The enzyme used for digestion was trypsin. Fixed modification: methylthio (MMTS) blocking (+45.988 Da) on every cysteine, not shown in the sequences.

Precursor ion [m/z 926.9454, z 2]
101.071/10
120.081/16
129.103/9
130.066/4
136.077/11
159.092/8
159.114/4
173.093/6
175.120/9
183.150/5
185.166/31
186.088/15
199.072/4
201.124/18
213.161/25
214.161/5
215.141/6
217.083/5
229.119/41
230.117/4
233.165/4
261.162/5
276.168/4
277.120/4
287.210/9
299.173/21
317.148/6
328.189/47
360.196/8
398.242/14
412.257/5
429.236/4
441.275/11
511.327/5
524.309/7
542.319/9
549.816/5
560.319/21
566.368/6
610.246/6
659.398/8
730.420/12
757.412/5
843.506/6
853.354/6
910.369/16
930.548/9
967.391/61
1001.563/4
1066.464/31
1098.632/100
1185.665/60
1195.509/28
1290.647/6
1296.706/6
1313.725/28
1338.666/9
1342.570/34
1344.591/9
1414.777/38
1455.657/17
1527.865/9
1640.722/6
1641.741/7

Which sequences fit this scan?
1. VIGQLFEVGGGWCGQTR, probability 99%

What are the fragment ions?
101.071 (imm(Q)) | 120.081 (imm(F)) | 159.092 (imm(W)) | 175.120 (y1) | 185.166 (a2) | 213.161 (b2) | 276.168 (y2) | 299.173 (IGQ internal) | 398.242 (b4) | 412.257 (IGQL internal) | 511.327 (b5) | 610.246 (y5) | 853.354 (y7) | 910.369 (y8) | 967.391 (y9) | 1066.464 (y10) | 1195.509 (y11) | 1342.570 (y12) | 1455.657 (y13) | 1640.722 (y15)

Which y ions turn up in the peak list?
y1, y2, y5, y7, y8, y9, y10, y11, y12, y13 and y15.